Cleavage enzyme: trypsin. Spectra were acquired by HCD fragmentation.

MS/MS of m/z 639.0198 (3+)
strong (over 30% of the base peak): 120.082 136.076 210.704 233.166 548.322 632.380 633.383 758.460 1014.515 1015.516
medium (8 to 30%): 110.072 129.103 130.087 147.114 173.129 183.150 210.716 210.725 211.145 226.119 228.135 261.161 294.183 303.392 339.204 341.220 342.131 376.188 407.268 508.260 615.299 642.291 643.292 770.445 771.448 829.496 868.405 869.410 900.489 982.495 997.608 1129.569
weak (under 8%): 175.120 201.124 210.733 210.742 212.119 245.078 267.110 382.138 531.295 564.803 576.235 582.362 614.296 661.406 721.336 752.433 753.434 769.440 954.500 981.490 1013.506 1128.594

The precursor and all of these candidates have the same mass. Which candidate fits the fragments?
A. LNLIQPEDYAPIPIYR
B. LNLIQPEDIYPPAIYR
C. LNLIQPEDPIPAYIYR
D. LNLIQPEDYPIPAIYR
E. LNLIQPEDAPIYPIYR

LNLIQPEDYAPIPIYR, candidate A.

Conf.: almost certain, 99%
Explained peaks: 136.076 = immonium Y; 175.120 = y1; 228.135 = b2; 341.220 = b3; 531.295 = y4-NH3; 548.322 = y4; 582.362 = b5; 661.406 = y5; 758.460 = y6; 829.496 = y7